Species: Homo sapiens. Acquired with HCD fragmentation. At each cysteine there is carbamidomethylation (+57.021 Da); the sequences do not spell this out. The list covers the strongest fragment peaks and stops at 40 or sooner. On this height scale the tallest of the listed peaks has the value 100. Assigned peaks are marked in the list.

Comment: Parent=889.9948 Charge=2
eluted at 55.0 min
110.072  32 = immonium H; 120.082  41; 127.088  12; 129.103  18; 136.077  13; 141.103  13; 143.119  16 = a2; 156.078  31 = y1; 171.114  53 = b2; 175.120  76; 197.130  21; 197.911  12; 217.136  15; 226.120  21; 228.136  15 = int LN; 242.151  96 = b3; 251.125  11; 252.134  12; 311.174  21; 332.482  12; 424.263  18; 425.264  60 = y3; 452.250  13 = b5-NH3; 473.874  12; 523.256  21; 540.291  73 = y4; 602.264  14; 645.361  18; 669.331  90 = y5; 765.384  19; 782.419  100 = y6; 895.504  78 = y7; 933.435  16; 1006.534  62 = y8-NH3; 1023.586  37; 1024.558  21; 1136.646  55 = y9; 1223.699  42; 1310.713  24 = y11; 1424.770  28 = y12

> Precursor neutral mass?
By the relation M = (m/z − 1.00728) × 2, M is 1777.975 Da.

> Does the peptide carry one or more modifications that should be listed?
No, none to report.

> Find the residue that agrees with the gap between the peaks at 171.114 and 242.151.
The peaks are 71.037 apart, matching alanine (A) with residue mass 71.037.

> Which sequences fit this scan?
1) LGALNSSLQLLEDRLH (very strong, 99%)

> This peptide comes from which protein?
EMILIN-1 (EMILIN1, Q9Y6C2), residues 790 to 805.

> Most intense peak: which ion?
Ion y6 is the peak at m/z 782.419: the last 6 residues (LEDRLH), charge 1+.

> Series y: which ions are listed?
y1, y3, y4, y5, y6, y7, y9, y11 and y12.

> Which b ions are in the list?
b2 and b3.